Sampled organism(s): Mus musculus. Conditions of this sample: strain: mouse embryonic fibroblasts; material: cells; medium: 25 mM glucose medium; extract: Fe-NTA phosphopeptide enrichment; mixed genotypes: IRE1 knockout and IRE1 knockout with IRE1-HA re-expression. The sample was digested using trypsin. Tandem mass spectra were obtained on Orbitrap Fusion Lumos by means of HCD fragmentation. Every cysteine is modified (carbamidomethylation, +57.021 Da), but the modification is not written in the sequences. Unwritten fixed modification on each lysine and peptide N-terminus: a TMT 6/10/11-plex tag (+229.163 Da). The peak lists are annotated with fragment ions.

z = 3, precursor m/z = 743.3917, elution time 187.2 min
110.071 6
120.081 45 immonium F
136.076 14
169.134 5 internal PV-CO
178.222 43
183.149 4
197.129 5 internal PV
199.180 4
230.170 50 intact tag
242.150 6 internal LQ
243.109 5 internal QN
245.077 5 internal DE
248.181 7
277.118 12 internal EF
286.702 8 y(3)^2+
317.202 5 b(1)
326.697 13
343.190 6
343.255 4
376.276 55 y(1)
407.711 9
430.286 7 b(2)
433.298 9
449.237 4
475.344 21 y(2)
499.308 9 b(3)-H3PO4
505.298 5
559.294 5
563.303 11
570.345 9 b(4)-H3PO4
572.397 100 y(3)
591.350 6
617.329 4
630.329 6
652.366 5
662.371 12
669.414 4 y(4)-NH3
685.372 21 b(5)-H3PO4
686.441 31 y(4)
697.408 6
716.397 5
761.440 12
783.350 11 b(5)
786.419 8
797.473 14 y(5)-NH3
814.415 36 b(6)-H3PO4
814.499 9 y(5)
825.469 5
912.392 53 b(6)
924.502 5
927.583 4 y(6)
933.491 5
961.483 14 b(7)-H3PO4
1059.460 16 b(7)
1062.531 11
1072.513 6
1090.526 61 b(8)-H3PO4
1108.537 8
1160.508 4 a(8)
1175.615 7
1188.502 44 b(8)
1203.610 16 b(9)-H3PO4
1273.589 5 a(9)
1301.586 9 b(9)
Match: SLS[Phospho]ADEFEILQNPVK (confidence 99%)
Theoretical neutral mass: 2227.1543 Da | Intensity explained: 73% | Bond coverage: 12 of 14 | Organism: Mus musculus | Neutral mass: 2227.153 Da | Order not shown by the fragments: S3-D5